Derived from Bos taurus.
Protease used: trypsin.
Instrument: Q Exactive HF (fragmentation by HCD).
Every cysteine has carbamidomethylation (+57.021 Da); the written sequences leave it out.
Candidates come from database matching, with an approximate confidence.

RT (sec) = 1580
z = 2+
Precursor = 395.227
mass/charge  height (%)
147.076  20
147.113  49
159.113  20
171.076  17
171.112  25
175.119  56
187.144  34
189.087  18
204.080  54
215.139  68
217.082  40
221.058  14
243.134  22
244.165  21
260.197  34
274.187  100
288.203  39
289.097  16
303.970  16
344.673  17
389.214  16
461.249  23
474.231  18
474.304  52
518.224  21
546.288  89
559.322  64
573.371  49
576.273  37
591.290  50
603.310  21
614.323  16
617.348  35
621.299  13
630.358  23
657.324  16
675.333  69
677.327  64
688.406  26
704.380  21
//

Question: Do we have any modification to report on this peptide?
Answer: No modification to report.

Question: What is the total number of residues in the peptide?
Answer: Number of residues: 7.

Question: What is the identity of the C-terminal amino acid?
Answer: Arginine, symbol R.

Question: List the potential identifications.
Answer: TDVTVVR 99%

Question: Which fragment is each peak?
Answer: 175.119 = y1, 189.087 = a2, 217.082 = b2, 274.187 = y2, 474.304 = y4, 573.371 = y5
Likely co-fragmented peptide: CAGIDVR, 2+, precursor 395.70. Ions: 289.097 = b3, 389.214 = y3, 559.322 = y5, 630.358 = y6